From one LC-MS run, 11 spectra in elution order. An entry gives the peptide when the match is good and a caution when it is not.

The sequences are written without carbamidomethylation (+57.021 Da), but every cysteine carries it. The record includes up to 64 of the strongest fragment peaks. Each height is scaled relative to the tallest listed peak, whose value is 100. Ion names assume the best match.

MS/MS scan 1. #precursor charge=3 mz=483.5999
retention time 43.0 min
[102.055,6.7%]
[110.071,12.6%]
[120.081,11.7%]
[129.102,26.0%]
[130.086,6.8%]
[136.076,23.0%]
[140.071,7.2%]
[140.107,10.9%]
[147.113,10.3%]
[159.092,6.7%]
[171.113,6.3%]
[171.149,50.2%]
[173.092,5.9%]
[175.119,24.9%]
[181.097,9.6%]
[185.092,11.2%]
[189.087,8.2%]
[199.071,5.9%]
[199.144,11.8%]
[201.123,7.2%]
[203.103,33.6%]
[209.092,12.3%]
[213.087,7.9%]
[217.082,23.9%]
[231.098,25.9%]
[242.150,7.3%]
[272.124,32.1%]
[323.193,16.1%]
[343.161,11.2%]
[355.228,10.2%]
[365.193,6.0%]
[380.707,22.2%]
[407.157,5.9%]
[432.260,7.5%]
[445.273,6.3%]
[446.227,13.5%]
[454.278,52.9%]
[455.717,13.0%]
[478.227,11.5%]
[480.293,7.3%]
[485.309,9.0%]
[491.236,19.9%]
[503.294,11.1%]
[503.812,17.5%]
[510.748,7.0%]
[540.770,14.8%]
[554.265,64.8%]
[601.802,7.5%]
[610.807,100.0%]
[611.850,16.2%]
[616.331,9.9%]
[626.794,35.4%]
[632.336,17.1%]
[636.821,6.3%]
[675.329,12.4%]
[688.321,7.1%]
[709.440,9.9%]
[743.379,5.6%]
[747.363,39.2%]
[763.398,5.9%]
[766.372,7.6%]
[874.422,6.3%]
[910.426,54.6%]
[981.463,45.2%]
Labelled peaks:
175.119 → y1
355.228 → y5^2+
454.278 → y7^2+
503.812 → y8^2+
611.850 → y10^2+
445.273 → y7-H2O^2+
209.092 → b2-H2O
102.055 → a1
Candidates, best first:
* EPSEVPTPK[+56.0262]RPR	35%
Precursor neutral mass: 1447.778 Da

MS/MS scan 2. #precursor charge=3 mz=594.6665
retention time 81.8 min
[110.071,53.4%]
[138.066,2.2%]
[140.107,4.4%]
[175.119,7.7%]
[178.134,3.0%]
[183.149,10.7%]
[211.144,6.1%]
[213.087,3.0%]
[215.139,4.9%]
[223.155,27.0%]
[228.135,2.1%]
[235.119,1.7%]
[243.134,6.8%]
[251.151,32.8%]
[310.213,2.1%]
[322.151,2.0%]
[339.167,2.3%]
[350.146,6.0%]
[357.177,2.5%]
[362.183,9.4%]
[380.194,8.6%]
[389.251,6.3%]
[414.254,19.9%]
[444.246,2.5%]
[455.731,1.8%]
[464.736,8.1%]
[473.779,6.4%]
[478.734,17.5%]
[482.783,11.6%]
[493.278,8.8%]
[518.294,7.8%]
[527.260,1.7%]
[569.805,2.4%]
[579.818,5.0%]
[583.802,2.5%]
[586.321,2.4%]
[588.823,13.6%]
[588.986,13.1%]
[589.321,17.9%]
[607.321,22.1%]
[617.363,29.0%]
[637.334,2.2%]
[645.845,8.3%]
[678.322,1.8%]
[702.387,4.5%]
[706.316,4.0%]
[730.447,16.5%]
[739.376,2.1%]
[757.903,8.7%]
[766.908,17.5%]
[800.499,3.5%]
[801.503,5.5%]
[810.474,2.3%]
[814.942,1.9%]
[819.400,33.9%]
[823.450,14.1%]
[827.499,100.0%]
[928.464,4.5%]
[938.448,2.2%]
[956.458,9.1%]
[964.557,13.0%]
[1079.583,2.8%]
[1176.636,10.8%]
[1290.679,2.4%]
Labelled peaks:
175.119 → y1
607.321 → b6
589.321 → b6-H2O
819.400 → b8-NH3
Candidates, best first:
* AGFLAFTQLPKFRER isolated at M+1	30%
Precursor neutral mass: 1780.978 Da (M+1 peak)

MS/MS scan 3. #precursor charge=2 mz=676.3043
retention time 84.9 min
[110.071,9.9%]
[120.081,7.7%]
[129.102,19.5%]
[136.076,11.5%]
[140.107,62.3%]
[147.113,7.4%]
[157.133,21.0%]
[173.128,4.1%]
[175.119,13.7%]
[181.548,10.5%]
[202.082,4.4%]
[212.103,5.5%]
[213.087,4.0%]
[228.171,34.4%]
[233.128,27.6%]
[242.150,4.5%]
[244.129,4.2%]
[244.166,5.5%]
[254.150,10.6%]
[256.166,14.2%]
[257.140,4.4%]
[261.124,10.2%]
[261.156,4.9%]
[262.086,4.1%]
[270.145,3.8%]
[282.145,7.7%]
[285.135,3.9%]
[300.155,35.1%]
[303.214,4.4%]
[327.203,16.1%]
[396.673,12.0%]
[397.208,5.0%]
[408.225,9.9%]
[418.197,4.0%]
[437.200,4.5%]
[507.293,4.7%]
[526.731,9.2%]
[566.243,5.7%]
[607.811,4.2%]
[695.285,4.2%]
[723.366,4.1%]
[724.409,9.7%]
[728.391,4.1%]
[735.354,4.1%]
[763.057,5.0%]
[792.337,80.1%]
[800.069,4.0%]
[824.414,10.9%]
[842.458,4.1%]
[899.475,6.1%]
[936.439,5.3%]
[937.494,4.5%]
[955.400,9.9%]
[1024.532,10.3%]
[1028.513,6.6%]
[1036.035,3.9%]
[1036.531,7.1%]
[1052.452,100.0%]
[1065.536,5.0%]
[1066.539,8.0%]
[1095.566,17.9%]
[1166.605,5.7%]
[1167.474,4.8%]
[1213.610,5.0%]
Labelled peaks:
175.119 → y1
437.200 → y3
566.243 → y4
695.285 → y5
792.337 → y6
396.673 → y6^2+
955.400 → y7
1052.452 → y8
526.731 → y8^2+
1167.474 → y9
300.155 → b2
397.208 → b3
282.145 → b2-H2O
157.133 → a1
213.087 → int DP
233.128 → int PY-CO
261.124 → int PY
136.076 → Y immonium
Candidates, best first:
* K[+56.0262]DPYPEEMMR	85%
Modified residues: propionylation on K1; Formula: C58H90N14O19S2; Backbone bonds with an ion: 8 of 9; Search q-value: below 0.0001; Precursor neutral mass: 1350.594 Da

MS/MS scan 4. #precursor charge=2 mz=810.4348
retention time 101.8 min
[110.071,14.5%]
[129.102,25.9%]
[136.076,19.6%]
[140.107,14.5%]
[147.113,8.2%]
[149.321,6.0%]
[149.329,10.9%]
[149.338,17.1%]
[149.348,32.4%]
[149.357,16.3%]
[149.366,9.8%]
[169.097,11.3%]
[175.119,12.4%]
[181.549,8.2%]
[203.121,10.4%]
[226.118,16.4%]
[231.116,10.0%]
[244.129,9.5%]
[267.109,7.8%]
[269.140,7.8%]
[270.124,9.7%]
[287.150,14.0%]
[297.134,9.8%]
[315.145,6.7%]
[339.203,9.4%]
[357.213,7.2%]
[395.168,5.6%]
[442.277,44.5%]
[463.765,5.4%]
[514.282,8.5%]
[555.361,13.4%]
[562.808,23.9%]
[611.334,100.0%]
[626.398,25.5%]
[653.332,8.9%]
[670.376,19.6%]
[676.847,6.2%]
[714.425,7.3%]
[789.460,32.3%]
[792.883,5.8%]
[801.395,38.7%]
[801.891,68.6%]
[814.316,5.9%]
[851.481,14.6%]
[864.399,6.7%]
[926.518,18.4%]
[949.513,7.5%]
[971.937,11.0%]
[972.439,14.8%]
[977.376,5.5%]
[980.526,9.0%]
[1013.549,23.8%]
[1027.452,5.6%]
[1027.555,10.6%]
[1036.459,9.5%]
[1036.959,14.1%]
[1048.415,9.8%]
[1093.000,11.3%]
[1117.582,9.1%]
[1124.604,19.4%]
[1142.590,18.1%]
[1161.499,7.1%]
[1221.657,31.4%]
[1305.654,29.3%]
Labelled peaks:
147.113 → y1
1027.555 → y8
514.282 → y8^2+
1124.604 → y9
562.808 → y9^2+
1221.657 → y10
611.334 → y10^2+
231.116 → b2
129.102 → y1-H2O
203.121 → a2
Candidates, best first:
* VMPAPPPK[+56.0262]ENAWVK	40%
Precursor neutral mass: 1618.855 Da

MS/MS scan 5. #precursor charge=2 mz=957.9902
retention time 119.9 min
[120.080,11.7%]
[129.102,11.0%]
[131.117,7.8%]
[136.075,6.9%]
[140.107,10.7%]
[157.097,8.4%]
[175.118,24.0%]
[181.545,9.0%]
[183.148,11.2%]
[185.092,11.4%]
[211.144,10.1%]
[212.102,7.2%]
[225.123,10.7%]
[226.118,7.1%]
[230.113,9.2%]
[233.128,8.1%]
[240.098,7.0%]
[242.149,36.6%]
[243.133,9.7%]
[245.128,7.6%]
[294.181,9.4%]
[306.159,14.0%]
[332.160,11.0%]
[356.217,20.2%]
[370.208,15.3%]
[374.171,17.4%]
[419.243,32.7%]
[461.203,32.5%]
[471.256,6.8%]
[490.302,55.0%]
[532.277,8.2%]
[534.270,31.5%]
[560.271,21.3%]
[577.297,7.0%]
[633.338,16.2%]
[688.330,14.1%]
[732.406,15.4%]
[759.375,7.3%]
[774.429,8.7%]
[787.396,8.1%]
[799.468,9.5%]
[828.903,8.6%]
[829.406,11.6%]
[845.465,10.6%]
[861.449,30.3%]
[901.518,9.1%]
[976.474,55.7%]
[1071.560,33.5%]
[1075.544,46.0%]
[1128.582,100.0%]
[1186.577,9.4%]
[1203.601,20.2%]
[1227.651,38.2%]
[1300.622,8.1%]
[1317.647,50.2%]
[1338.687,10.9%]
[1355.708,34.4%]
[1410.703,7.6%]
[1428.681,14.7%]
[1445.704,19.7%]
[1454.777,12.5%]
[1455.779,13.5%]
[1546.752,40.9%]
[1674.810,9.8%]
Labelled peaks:
175.118 → y1
774.429 → y6
845.465 → y7
1071.560 → y9
1128.582 → y10
1227.651 → y11
1355.708 → y12
1454.777 → y13
185.092 → b2
332.160 → b3
461.203 → b4
560.271 → b5
688.330 → b6
787.396 → b7
1338.687 → y12-NH3
157.097 → a2
532.277 → a5
374.171 → int PFE
120.080 → F immonium
1455.779 → y13 isotope
Candidates, best first:
* SPFEVQVGPEAGMQK[+56.0262]VR	80%
Precursor neutral mass: 1913.966 Da

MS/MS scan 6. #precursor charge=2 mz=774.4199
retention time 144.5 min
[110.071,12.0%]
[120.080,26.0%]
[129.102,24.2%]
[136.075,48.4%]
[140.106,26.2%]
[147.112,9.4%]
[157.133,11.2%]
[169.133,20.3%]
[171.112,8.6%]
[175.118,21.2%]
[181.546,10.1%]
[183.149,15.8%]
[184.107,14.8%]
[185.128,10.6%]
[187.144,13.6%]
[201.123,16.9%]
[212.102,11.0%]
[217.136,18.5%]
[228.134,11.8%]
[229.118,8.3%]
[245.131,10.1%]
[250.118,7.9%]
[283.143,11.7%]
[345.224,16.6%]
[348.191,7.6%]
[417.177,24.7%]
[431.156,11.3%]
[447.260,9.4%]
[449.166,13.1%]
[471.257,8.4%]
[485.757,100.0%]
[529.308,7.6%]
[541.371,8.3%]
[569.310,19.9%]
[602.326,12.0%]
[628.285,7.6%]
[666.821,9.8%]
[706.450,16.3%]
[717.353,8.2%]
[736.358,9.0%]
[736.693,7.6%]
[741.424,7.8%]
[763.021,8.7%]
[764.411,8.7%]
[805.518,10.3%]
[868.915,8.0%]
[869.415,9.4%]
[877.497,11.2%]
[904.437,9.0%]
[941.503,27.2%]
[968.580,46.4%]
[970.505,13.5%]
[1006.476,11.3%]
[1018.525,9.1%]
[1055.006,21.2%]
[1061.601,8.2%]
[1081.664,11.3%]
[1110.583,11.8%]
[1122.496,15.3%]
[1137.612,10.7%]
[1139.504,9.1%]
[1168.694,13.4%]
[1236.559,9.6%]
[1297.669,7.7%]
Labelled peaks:
147.112 → y1
706.450 → y5
805.518 → y6
968.580 → y7
1081.664 → y8
1168.694 → y9
129.102 → y1-H2O
449.166 → b4-H2O
136.075 → Y immonium
Candidates, best first:
* ESYSIYVYK[+56.0262]VLK	85%
Modified residues: propionylation on K9; Formula: C75H114N14O21; Backbone bonds with an ion: 6 of 11; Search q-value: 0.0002; Precursor neutral mass: 1546.825 Da

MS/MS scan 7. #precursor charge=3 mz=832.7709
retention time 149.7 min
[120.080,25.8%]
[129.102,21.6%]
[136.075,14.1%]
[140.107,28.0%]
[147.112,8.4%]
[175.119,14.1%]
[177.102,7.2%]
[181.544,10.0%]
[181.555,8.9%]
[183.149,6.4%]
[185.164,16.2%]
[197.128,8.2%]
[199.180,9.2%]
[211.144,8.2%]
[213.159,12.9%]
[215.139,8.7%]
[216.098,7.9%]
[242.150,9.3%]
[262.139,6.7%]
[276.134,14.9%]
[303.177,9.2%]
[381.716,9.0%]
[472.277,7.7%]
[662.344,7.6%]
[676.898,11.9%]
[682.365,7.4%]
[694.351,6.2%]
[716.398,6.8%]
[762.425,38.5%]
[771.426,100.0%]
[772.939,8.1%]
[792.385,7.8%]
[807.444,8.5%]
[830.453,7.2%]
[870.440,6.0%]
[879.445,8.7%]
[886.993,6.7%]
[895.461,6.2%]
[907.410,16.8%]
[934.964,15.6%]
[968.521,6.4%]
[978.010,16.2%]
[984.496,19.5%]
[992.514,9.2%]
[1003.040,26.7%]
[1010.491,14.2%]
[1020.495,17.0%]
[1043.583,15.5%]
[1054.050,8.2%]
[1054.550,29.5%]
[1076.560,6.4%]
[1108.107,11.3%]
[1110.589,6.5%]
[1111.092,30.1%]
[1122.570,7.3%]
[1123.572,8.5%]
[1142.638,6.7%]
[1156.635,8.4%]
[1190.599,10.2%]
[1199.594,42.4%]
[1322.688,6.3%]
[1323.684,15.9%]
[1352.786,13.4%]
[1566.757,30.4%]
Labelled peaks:
175.119 → y1
303.177 → y2
792.385 → y7
907.410 → y8
1020.495 → y9
1190.599 → y11
1122.570 → b10
682.365 → b12^2+
1054.050 → y18-NH3^2+
1123.572 → b10 isotope
Candidates, best first:
* SSPTDK[+56.0262]HTLVK[+56.0262]GIIDSTVSDQR	25%
Precursor neutral mass: 2495.291 Da

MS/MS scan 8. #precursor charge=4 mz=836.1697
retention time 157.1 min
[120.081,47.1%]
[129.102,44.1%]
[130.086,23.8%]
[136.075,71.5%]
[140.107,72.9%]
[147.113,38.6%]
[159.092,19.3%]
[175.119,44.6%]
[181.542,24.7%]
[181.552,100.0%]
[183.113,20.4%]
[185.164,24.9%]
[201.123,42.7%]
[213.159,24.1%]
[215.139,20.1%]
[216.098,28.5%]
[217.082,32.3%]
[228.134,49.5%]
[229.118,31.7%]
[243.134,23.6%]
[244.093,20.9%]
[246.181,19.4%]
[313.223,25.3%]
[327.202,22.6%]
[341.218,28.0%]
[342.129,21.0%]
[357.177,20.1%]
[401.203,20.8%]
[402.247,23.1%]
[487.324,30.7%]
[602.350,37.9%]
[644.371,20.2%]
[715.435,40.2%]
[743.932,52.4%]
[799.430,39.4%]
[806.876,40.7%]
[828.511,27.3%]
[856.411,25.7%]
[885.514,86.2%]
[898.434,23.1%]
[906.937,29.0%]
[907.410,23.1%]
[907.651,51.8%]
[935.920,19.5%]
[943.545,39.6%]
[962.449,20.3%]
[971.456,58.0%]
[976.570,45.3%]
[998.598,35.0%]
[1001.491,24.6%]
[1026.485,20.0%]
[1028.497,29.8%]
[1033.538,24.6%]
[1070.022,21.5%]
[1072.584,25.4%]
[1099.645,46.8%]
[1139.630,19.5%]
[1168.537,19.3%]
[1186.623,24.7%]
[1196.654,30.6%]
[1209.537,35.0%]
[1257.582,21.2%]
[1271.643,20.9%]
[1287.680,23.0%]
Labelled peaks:
147.113 → y1
246.181 → y2
487.324 → y4
602.350 → y5
715.435 → y6
828.511 → y7
943.545 → y8
1072.584 → y9
1186.623 → y10
1287.680 → y11
217.082 → b2
401.203 → b3
1026.485 → b8
806.876 → b13^2+
856.411 → b14^2+
906.937 → b15^2+
971.456 → b16^2+
1257.582 → b21^2+
129.102 → y1-H2O
130.086 → y1-NH3
962.449 → b16-H2O^2+
341.218 → int QLV
357.177 → int LDQ
Candidates, best first:
* TDK[+56.0262]PRQEDKDDLDVTELTNEDLLDQLVK	85%
Modified residues: propionylation on K3; Formula: C141H233N37O56; Backbone bonds with an ion: 17 of 27; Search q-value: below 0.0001; Precursor neutral mass: 3340.650 Da

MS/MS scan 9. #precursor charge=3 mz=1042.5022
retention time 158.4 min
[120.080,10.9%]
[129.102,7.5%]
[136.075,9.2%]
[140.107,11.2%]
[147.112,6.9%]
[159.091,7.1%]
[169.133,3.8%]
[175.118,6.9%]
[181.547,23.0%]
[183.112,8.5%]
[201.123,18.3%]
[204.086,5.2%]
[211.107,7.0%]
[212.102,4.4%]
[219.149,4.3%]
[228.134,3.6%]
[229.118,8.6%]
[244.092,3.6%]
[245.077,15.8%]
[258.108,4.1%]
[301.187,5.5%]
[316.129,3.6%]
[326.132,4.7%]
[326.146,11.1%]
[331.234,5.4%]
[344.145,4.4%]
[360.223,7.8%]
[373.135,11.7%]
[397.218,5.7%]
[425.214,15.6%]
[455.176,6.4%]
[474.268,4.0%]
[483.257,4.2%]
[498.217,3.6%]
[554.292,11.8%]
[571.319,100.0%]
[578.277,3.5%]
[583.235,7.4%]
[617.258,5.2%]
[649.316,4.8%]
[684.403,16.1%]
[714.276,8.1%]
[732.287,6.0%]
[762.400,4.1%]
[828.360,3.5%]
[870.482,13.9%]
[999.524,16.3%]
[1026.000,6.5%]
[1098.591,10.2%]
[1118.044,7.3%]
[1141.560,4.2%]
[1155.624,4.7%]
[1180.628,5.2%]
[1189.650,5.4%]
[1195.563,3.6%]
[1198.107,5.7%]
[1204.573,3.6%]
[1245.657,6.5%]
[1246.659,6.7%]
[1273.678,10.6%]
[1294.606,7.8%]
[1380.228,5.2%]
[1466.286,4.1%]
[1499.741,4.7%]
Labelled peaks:
147.112 → y1
360.223 → y3
474.268 → y4
571.319 → y5
684.403 → y6
870.482 → y7
999.524 → y8
1098.591 → y9
1245.657 → y10
229.118 → b2
344.145 → b3
732.287 → b6
129.102 → y1-H2O
554.292 → y5-NH3
1026.000 → y17-NH3^2+
211.107 → b2-H2O
326.132 → b3-H2O
455.176 → b4-H2O
583.235 → b5-H2O
714.276 → b6-H2O
201.123 → a2
212.102 → int PN
228.134 → int LN
245.077 → int DE
258.108 → int EQ
316.129 → int EW
326.146 → int PNN
373.135 → int DEQ
425.214 → int PNNV
120.080 → F immonium
136.075 → Y immonium
159.091 → W immonium
1246.659 → y10 isotope
Candidates, best first:
* EVDEQMLNVQNKN[+0.9840]SSYFVEWIPNNVK	30%
* EVDEQMLNVQN[+0.9840]KNSSYFVEWIPNNVK	25%
* EVDEQMLN[+0.9840]VQNKNSSYFVEWIPNNVK	25%
The doubt is over which residue is modified.
Precursor neutral mass: 3124.485 Da

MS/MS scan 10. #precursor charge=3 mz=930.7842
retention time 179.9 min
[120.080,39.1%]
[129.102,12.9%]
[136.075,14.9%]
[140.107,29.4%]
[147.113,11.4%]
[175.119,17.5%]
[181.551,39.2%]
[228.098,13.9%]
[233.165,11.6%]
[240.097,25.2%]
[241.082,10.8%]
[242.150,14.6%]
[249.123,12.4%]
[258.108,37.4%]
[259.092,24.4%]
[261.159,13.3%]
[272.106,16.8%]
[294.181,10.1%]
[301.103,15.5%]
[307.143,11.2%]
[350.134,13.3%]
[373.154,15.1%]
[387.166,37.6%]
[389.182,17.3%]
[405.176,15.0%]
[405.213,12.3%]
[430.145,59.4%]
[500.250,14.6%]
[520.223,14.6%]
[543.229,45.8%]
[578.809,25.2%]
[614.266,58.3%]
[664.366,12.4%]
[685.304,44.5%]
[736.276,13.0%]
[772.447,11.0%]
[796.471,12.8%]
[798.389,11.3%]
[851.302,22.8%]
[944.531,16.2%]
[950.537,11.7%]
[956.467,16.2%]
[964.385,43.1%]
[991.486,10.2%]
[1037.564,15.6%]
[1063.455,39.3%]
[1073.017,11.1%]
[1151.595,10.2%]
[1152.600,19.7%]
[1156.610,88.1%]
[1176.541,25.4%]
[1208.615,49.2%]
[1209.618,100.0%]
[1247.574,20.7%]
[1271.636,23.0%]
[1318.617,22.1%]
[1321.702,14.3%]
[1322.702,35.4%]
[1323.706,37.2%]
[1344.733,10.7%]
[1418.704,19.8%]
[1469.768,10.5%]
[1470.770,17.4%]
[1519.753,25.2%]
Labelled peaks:
175.119 → y1
772.447 → y5
944.531 → y7
1156.610 → y9
578.809 → y9^2+
1271.636 → y10
1418.704 → y11
1519.753 → y12
991.486 → y16^2+
1073.017 → y17^2+
258.108 → b2
405.176 → b3
240.097 → b2-H2O
241.082 → b2-NH3
387.166 → b3-H2O
500.250 → b4-H2O
350.134 → int AYD
405.213 → int LQY
120.080 → F immonium
136.075 → Y immonium
Candidates, best first:
* EQFLQYAYDITFDPDTAHK[+56.0262]YLR	90%
Modified residues: propionylation on K19; Formula: C130H184N30O39; Backbone bonds with an ion: 11 of 21; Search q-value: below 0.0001; Precursor neutral mass: 2789.331 Da

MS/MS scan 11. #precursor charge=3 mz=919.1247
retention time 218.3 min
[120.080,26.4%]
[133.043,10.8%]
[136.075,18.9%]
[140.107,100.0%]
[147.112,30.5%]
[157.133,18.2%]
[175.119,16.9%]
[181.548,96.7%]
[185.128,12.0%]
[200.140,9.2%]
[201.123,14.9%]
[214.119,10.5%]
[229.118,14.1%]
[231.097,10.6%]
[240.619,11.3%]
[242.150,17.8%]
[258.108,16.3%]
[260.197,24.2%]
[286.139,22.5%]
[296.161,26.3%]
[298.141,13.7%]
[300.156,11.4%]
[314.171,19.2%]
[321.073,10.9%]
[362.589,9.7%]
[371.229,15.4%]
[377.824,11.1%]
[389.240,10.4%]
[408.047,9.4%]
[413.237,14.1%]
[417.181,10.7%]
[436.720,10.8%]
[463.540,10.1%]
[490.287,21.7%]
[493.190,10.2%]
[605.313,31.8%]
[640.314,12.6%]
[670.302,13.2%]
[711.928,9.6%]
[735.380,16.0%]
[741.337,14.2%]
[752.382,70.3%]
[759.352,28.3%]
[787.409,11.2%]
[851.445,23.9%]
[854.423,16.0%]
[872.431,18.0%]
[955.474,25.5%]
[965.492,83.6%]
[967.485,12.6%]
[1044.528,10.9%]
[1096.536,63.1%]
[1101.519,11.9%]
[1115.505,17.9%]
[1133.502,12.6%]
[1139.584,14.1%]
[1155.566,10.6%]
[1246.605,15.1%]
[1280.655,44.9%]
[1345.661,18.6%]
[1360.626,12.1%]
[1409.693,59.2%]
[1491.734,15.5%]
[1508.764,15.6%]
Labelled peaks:
147.112 → y1
260.197 → y2
389.240 → y3
490.287 → y4
605.313 → y5
752.382 → y6
851.445 → y7
965.492 → y8
1096.536 → y9
1280.655 → y10
1409.693 → y11
1508.764 → y12
286.139 → b3
759.352 → b8
872.431 → b9
1133.502 → b11
1246.605 → b12
1345.661 → b13
371.229 → y3-H2O
1491.734 → y12-NH3
670.302 → b7-H2O
741.337 → b8-H2O
854.423 → b9-H2O
955.474 → b10-H2O
1115.505 → b11-H2O
157.133 → int AL-CO
185.128 → int AL
201.123 → int VE-CO
214.119 → int NV
229.118 → int VE
231.097 → int TE
258.108 → int GEA
296.161 → int EK[+56.0262]-H2O
314.171 → int EK[+56.0262]
413.237 → int VEK[+56.0262]
493.190 → int FDTE
120.080 → F immonium
133.043 → C(cam) immonium
Candidates, best first:
* VGEATETALTCLVEK[+56.0262]MNVFDTELK isolated at M+1	90%
Modified residues: propionylation on K15; Formula: C119H196N28O42S2; Backbone bonds with an ion: 16 of 23; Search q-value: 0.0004; Precursor neutral mass: 2754.352 Da (M+1 peak)

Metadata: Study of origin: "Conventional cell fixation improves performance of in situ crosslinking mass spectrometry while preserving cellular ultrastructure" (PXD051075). The study covers Escherichia coli and Homo sapiens. Sample details: strain: A549; material: cells; treatment: 4% formaldehyde fixation; dose: 1 mM labeling reagent; time: 30 min labeling; medium: Ham's F-12K with 10% FBS. For digestion, trypsin was used. Recorded with HCD fragmentation (instrument: Orbitrap Eclipse).